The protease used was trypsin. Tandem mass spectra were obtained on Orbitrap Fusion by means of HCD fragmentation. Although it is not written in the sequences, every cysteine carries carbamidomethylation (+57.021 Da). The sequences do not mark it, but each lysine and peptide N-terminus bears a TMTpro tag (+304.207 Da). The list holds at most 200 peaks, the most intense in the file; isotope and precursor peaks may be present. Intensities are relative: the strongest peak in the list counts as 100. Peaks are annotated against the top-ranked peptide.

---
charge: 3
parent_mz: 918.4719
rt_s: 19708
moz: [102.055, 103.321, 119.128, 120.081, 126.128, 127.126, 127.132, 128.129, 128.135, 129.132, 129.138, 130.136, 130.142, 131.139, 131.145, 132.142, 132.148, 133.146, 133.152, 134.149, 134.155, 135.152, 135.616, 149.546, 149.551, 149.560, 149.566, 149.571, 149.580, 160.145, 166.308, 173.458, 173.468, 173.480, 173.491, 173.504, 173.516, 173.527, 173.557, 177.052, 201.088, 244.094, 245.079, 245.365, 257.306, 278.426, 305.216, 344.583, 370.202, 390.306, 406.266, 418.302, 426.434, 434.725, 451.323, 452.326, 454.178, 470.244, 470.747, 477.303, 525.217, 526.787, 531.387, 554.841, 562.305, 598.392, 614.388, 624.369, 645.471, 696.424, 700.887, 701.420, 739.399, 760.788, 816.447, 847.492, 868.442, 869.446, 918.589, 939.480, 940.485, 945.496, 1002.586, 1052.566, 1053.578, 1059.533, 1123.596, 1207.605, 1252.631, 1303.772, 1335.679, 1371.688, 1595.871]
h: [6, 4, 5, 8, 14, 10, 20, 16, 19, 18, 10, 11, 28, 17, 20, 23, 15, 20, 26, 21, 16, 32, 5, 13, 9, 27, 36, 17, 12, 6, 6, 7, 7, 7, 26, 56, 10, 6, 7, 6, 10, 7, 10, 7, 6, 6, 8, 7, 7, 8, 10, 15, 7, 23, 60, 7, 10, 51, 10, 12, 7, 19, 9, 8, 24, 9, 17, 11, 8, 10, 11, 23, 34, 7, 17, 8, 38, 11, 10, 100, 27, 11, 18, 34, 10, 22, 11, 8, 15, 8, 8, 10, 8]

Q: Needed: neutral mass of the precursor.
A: Neutral mass: 2752.394 Da; formula: (m/z − 1.00728) × 3.

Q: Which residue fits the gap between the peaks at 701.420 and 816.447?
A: The two peaks differ by 115.027; this matches aspartate (D), residue mass 115.027.

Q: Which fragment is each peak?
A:
immonium E	102.055
immonium F	120.081
reporter ion	126.128
reporter ion	127.126
reporter ion	127.132
reporter ion	128.129
reporter ion	128.135
reporter ion	129.132
reporter ion	129.138
reporter ion	130.136
reporter ion	130.142
reporter ion	131.139
reporter ion	131.145
reporter ion	132.142
reporter ion	132.148
reporter ion	133.146
reporter ion	133.152
reporter ion	134.149
reporter ion	134.155
reporter ion	135.152
intact tag	305.216
b1	406.266
y1	451.323
y1 M+1	452.326
b2	477.303
y2	614.388
b3	624.369
y3	701.420
b4	739.399
y4	816.447
b5	868.442
b5 M+1	869.446
b6	939.480
b6 M+1	940.485
y5	945.496
b7	1052.566
b7 M+1	1053.578
y6	1059.533
b8	1123.596

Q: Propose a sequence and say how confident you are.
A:
1) TAFDEAIAELDTLNEDSYK (almost certain, 99%)

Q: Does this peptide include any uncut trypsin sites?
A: None.